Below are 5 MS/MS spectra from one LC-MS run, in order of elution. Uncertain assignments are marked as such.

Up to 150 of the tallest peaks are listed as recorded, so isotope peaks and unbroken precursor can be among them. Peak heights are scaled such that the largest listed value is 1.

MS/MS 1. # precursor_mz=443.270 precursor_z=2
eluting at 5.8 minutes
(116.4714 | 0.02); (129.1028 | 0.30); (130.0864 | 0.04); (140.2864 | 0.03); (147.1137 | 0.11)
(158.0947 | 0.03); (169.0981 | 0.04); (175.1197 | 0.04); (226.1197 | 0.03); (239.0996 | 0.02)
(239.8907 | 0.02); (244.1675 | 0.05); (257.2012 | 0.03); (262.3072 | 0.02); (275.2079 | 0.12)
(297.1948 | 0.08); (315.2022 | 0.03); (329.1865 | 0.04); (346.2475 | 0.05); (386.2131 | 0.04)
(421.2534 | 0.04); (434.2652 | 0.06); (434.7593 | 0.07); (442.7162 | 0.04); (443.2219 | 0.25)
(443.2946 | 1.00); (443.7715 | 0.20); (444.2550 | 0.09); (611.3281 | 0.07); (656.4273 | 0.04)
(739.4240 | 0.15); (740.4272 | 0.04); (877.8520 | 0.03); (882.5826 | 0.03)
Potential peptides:
1) TQRPQKK, probability 60%
Annotated peaks: y1+ +K = 147.1137, y2+ +K = 275.2079, y5+ +RPQ = 656.4273, b3+ +TQR = 386.2131, b5+ +PQ = 611.3281, b6+ +K = 739.4240, y1-H2O+ = 129.1028, y1-NH3+ = 130.0864, parent-H2O++ = 434.2652, parent-NH3++ = 434.7593, int(PQ) = 226.1197, b6+ M+1 = 740.4272

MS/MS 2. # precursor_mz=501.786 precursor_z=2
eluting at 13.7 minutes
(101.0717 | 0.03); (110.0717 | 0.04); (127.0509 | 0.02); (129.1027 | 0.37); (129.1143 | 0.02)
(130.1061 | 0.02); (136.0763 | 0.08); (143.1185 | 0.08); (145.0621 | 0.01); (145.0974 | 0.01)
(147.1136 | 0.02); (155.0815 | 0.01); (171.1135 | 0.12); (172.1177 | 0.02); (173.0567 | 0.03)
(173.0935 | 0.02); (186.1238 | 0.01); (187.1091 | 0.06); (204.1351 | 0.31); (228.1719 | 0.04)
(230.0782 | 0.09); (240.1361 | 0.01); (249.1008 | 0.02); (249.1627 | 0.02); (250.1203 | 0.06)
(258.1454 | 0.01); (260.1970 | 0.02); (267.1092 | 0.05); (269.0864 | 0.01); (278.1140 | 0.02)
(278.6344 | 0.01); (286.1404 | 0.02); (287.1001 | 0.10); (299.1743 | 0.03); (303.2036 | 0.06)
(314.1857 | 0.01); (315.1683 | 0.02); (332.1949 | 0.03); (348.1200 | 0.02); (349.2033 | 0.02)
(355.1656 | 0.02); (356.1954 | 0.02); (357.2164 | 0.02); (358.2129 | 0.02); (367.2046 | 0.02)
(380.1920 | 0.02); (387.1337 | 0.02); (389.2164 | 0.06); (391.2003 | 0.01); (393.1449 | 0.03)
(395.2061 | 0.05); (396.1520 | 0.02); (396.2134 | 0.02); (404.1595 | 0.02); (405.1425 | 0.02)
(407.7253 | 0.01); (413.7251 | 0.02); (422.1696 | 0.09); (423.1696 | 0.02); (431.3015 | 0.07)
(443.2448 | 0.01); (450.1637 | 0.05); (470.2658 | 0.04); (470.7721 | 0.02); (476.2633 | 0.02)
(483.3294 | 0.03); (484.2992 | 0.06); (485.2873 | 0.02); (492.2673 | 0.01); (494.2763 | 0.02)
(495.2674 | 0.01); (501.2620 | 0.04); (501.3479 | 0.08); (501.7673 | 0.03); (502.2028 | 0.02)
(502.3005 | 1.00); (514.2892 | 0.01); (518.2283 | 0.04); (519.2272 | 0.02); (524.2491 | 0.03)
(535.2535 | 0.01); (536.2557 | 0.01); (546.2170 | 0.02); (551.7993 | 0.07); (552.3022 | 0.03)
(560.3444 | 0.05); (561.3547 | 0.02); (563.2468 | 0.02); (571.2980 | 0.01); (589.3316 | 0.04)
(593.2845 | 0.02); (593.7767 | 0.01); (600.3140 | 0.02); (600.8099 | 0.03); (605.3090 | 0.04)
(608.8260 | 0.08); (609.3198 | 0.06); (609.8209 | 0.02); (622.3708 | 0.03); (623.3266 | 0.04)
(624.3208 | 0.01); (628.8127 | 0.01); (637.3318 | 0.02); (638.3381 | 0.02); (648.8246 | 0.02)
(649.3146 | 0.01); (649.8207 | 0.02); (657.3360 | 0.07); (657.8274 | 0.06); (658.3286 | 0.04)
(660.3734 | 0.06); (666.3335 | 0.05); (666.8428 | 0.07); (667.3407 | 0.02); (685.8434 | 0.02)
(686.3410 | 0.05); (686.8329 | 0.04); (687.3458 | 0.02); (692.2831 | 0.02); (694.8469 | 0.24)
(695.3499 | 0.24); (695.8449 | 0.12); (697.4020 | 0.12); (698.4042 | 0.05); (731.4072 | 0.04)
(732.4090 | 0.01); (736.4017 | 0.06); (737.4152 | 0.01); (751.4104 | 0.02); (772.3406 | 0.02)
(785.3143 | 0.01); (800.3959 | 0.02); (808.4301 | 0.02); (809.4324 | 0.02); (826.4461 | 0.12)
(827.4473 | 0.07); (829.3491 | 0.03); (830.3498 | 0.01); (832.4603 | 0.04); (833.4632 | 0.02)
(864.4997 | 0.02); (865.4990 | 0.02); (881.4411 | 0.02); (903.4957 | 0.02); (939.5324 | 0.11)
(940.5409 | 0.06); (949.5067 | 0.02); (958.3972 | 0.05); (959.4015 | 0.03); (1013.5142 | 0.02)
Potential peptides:
1) VATAATELAR, probability 85%
Theoretical neutral mass: 1001.5506 Da
Residues whose order the peaks leave open: T6-R10
Annotated peaks: y5+ = 589.3316, y6+ +A = 660.3734, y7+ +A = 731.4072, y8+ +T = 832.4603, y9+ +A = 903.4957, b2+ +VA = 171.1135, y4-H2O+ = 470.2658, y8-H2O++ = 407.7253, y9-H2O++ = 443.2448, a2+ = 143.1185, imm(R) = 129.1143, b2+ M+1 = 172.1177, y7+ M+1 = 732.4090, y8+ M+1 = 833.4632
Probable second peptide in the scan: LGDNYLEHEKVKG, 3+, precursor 501.27. Ions: y2+ = 204.1351, b3+ = 286.1404, y3+ = 303.2036, y4+ = 431.3015, y5+ = 560.3444, b5+ = 563.2468, y6+ = 697.4020, y7+ = 826.4461, y8+ = 939.5324

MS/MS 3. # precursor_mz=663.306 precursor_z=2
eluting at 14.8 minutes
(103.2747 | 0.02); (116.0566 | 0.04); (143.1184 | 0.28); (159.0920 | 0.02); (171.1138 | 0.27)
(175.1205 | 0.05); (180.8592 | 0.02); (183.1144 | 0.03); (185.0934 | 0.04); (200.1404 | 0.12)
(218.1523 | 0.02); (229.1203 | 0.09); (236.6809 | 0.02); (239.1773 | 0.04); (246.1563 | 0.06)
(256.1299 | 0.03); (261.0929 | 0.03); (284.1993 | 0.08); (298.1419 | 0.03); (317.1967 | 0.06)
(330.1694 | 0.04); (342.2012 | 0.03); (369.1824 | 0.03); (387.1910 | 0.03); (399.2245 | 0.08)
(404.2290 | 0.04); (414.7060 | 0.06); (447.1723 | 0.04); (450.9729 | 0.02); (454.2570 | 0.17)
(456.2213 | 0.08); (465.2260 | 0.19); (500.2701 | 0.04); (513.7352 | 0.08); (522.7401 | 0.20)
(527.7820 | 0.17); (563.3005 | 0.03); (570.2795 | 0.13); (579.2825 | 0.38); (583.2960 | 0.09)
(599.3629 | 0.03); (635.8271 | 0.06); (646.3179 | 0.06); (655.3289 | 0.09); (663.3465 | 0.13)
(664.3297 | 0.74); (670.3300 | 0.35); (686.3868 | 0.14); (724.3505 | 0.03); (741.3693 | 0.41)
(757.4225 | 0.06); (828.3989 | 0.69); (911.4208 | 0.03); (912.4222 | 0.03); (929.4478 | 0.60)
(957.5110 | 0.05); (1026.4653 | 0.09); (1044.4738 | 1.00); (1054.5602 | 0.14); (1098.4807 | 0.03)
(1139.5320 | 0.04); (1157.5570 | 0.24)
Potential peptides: unassigned

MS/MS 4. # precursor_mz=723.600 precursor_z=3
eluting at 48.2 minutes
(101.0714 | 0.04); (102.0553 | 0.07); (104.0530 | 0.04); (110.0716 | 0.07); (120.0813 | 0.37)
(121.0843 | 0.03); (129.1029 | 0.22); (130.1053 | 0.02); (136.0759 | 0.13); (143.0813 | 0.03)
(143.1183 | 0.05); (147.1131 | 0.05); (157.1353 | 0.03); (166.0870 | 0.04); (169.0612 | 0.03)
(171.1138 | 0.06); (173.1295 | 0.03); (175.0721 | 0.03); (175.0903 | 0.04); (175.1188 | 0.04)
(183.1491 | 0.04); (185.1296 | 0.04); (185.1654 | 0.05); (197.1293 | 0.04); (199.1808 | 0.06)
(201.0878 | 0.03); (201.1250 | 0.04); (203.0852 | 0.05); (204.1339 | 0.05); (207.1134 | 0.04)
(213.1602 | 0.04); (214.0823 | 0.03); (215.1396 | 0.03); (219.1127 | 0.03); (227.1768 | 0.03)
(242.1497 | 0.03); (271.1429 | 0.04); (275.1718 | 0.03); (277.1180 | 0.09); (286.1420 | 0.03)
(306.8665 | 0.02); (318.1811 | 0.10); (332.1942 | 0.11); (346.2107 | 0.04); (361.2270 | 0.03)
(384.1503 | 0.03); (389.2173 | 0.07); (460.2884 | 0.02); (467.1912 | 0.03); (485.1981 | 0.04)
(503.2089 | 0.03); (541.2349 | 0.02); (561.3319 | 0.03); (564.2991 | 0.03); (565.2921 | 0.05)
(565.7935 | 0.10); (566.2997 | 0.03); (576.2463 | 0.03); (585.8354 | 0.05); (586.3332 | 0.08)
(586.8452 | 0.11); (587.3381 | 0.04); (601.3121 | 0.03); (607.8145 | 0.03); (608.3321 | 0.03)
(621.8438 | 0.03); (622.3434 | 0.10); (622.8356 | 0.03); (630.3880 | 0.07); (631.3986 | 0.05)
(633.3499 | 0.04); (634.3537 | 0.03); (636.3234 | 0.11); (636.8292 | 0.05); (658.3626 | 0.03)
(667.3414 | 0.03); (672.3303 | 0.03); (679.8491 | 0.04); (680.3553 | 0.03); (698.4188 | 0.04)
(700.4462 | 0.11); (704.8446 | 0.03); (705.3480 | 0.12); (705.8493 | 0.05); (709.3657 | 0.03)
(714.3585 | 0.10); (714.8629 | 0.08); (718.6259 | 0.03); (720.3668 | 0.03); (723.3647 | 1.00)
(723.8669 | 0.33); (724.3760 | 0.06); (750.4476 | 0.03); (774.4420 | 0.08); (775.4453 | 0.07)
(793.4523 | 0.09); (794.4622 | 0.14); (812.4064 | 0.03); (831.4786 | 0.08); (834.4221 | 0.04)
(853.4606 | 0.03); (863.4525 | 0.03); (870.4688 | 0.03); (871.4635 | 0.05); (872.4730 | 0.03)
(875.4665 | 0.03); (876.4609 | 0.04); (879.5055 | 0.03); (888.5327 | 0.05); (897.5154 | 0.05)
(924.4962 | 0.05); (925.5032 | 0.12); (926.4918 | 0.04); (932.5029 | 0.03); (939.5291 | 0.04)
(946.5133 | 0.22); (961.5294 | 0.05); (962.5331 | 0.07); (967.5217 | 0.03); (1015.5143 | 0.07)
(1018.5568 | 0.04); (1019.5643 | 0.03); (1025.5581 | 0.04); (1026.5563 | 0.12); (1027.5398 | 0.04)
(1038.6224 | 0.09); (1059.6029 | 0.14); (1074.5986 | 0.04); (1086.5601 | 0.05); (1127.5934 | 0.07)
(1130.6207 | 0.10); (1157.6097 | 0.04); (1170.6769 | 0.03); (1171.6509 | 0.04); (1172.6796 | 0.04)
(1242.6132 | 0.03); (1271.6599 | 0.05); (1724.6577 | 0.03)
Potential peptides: no confident match
A peptide near this m/z would explain some peaks: GLFALDMGALIAGAK, 2+, precursor 724.41. Ions: y1+ = 147.1131, b2+ = 171.1138, y3+ = 275.1718, b3+ = 318.1811, y4+ = 346.2107, b4+ = 389.2173, y9+ = 831.4786, y12+ = 1130.6207

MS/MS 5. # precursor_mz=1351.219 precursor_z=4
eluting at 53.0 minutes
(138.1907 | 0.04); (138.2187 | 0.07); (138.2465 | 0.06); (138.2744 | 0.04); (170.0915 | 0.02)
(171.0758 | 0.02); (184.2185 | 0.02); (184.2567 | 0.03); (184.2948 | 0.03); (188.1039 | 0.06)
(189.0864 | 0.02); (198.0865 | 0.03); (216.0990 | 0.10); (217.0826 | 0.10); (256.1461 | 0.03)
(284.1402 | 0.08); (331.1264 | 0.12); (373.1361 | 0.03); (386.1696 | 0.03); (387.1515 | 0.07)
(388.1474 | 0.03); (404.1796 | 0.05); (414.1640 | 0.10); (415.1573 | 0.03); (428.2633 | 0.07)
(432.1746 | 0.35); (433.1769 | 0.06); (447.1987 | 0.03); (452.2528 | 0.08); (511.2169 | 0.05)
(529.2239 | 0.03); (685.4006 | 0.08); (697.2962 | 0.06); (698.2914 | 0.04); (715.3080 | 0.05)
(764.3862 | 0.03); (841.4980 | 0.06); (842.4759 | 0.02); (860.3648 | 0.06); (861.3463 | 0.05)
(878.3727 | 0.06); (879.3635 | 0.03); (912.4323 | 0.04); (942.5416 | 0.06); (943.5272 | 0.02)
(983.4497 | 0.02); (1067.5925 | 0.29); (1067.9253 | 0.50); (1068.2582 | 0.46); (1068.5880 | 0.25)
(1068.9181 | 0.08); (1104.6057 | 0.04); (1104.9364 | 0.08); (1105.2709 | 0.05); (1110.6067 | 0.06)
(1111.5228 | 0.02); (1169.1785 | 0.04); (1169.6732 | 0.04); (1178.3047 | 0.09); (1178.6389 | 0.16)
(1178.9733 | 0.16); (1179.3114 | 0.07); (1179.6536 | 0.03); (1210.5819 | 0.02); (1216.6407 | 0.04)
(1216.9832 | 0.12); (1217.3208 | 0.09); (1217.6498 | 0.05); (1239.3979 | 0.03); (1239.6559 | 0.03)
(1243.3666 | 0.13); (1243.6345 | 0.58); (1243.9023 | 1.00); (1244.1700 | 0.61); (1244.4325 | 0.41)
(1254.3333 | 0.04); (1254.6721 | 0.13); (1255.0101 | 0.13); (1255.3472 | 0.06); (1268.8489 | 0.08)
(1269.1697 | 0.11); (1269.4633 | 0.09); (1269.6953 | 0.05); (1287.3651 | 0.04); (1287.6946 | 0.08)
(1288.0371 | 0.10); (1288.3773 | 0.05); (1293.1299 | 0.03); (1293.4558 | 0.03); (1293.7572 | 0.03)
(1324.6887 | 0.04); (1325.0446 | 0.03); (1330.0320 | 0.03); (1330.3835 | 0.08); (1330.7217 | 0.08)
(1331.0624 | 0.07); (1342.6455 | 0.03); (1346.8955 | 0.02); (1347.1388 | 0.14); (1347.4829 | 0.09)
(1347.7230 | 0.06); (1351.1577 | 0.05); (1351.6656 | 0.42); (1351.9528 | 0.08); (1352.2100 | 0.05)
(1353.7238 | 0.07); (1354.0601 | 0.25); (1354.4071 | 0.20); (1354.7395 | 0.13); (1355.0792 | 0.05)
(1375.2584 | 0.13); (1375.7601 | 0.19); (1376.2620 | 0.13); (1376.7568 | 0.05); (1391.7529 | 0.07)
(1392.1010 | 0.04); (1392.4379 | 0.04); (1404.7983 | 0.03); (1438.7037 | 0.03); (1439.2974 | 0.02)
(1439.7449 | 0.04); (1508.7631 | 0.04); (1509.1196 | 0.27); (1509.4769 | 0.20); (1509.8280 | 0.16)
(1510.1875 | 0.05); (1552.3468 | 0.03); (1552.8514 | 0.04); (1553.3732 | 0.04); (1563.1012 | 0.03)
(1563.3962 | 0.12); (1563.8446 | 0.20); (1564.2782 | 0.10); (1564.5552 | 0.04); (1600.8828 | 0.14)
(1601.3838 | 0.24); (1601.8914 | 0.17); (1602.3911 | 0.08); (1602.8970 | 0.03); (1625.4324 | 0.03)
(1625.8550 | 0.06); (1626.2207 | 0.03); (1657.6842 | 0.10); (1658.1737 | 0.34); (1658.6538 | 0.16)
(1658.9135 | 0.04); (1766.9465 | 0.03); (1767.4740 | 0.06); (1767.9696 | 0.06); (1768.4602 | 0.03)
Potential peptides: unknown

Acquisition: Organisms in this study: Nitratidesulfovibrio vulgaris str. Hildenborough and Methanococcus maripaludis S2. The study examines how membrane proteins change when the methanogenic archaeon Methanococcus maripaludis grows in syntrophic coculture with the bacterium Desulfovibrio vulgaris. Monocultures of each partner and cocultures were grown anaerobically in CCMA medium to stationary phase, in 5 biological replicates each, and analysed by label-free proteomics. Recorded for this sample: material: whole cells; medium: CCMA medium, anaerobic, 37 °C; time: stationary phase. Proteins were digested with trypsin. Instrument: Orbitrap Exploris 480; fragmentation: HCD.